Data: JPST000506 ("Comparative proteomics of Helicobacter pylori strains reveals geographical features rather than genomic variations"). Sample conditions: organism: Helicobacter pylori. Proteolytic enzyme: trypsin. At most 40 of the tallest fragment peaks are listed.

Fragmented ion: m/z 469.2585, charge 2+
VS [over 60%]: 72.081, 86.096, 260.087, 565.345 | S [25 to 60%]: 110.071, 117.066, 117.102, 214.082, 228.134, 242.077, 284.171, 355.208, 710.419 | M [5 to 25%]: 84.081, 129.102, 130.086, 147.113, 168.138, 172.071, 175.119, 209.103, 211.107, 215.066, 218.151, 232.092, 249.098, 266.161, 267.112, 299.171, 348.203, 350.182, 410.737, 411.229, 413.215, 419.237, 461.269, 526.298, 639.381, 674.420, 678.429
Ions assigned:
m/z 260.087: b2
m/z 565.345: y5
m/z 86.096: imm. L/I
m/z 110.071: imm. H
m/z 117.066: a1
m/z 242.077: b2-H2O
m/z 355.208: y3
m/z 678.429: y6
m/z 348.203: int PLH
m/z 84.081: imm. K-NH3
m/z 232.092: a2
m/z 147.113: y1
m/z 129.102: y1-H2O
m/z 209.103: int HA
m/z 218.151: y2
m/z 419.237: int PLHA
m/z 130.086: y1-NH3
Assignment: (+57.02)-SDIPLHAK (50%); alternatively SD(+57.02)IPLHAK (20%)
The peaks do not settle the modification site.
Measured neutral mass: 936.502 Da